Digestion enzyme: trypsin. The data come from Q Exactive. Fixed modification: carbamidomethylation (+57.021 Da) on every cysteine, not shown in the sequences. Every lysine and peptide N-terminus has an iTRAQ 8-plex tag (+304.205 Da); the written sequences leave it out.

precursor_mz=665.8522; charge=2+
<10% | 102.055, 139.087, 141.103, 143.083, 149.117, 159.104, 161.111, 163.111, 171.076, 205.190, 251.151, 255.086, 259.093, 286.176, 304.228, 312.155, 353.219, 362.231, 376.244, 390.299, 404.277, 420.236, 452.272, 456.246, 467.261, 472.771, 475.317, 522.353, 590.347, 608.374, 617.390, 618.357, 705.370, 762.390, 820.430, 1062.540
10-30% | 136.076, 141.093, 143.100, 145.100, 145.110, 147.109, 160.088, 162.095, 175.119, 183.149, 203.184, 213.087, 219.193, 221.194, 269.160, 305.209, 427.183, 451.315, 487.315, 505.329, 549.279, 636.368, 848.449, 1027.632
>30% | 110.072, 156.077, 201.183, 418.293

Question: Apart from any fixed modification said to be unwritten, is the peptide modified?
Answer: No modification to report.

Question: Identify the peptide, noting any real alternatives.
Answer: ISMPDVDLH, firm

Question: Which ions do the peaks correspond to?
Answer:
Imm-H	110.072
y1	156.077
y2-18	251.151
y2	269.160
internal-PDV	312.155
a1	390.299
b1	418.293
internal-PDVD	427.183
b2-18	487.315
b2	505.329
a3	608.374
b3-18	618.357
b3	636.368
b5	848.449
b7	1062.540